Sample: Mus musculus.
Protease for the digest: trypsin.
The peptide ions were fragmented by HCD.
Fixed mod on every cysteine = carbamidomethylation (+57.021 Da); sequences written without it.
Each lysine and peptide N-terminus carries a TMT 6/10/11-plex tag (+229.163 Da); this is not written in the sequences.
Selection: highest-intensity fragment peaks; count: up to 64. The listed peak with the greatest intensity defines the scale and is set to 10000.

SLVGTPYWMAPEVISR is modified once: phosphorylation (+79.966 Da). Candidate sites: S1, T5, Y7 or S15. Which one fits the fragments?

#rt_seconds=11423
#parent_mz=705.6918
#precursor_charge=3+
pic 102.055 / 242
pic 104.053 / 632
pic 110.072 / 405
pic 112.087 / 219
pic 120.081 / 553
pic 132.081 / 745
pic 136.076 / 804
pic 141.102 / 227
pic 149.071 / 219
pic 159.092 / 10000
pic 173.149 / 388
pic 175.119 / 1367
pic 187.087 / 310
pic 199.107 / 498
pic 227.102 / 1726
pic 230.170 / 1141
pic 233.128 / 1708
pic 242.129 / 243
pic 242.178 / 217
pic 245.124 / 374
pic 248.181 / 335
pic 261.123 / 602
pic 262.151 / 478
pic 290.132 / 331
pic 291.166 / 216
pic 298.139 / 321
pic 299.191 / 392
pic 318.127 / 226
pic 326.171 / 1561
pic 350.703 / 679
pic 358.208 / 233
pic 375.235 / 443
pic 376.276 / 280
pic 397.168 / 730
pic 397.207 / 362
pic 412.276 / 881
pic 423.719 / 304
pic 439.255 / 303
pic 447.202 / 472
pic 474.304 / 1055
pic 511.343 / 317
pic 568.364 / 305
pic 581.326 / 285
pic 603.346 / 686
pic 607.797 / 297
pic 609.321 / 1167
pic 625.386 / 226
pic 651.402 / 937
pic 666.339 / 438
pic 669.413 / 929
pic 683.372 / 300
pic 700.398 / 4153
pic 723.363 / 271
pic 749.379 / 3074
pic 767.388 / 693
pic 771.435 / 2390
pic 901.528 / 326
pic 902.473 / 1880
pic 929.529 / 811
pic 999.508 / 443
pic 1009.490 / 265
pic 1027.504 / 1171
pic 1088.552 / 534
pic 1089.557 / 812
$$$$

The modification is placed on S1, which gives S(+79.97)LVGTPYWMAPEVISR. Take b1 at 397.168 and b3 at 609.321: this evidence fits S1 and not T5. Judged by b1 at 397.168, b3 at 609.321 and b5 at 767.388, the fit is to S1 and not to Y7. y6 at 700.398, y7 at 771.435 and y8 at 902.473 can be matched with the modification on S1, but not with it on S15.

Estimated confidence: 99%
Annotation:
Imm-W: 159.092
y6: 700.398
b5-H2O: 749.379
y7: 771.435
y8: 902.473
internal PE: 227.102
internal PY-CO: 233.128
internal PEV: 326.171
y1: 175.119
b7: 1027.504
b3: 609.321
intact tag: 230.170
y4: 474.304
b5-H3PO4: 669.413
b2-H3PO4: 412.276
b7-H3PO4: 929.529
Imm-Y: 136.076
b1: 397.168
b5: 767.388
y5: 603.346
y6^2+: 350.703
Imm-M: 104.053
internal PY: 261.123
y9: 1088.552
internal TP: 199.107
y2: 262.151
internal PYW: 447.202
y3: 375.235
a7: 999.508
b4: 666.339
y2-NH3: 245.124
internal APEV: 397.207
internal WM-CO: 290.132
internal APE: 298.139
b3-H3PO4: 511.343
b4-H3PO4: 568.364
internal PEVI: 439.255
y6-NH3: 683.372
a3: 581.326
b7-H2O: 1009.490
Imm-E: 102.055
y3-NH3: 358.208
internal WM: 318.127
Imm-R-NH3: 112.087